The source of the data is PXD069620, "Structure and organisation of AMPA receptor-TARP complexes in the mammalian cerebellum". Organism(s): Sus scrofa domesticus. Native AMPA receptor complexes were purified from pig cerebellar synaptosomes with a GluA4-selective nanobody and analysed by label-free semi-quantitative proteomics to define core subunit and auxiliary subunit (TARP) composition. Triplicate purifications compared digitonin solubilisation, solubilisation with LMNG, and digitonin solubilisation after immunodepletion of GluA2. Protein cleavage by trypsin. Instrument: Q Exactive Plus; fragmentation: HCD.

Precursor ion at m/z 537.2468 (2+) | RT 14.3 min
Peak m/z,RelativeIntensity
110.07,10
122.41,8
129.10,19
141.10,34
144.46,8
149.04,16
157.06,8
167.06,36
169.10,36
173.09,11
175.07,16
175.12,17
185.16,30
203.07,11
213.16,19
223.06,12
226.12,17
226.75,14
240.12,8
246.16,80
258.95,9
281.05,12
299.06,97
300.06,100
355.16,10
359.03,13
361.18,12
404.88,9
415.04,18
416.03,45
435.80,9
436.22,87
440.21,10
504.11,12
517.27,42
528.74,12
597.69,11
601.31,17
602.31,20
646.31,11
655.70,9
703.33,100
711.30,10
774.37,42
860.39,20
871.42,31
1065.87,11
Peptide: SDPAGEGVDAR, 99%
Modifications: none
Molecular formula: C42H68N14O19
Calculated mass: 1072.4785 Da
Precursor error: +0.5 ppm
Share of listed intensity explained: 40%
Bond coverage: 8 of 10
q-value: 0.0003
Observed mass: 1072.479 Da
Stretches of unproven order: S1-D2, G7-V8
Peak identities: y7 (703.33); y9²⁺ (436.22); y2 (246.16); y5 (517.27); y8 (774.37); y9 (871.42); internal PAG (226.12); y1 (175.12); a2 (175.07); y3 (361.18); b2 (203.07); y6 (646.31); internal PAGE (355.16)